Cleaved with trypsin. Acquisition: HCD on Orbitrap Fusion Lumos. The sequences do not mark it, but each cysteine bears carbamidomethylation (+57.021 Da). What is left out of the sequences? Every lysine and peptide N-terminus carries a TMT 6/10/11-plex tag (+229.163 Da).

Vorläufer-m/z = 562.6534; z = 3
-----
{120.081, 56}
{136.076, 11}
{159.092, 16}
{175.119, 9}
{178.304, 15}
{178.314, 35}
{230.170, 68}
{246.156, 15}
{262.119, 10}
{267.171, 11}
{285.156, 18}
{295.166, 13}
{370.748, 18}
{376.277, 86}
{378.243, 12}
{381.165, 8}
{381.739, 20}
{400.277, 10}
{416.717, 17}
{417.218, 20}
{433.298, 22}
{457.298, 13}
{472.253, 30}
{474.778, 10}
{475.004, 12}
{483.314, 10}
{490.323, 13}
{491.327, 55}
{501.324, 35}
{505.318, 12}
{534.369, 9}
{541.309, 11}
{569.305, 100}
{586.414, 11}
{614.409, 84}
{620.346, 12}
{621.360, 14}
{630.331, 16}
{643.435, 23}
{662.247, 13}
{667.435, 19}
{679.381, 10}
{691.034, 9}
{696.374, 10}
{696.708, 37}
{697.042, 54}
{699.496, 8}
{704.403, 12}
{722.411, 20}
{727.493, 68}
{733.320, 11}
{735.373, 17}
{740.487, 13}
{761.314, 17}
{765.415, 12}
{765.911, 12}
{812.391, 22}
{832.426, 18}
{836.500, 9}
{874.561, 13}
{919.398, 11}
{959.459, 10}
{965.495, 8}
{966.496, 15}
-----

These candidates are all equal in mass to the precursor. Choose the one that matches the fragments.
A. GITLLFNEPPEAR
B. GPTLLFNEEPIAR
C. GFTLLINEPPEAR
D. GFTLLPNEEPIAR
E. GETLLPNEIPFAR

A, GITLLFNEPPEAR. Series b and y, matched ions: 12 for A, 2 for B, 7 for C, 2 for D and 3 for E.

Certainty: very strong, 99%
Peak annotations:
mz,ion
175.12,y1
246.16,y2
472.25,y4
569.31,y5
285.16,y5^2
812.39,y7
959.46,y8
400.28,b2
501.32,b3
614.41,b4
727.49,b5
874.56,b6
483.31,b3-H2O
586.41,a4
699.50,a5
120.08,F immonium
230.17,cleaved tag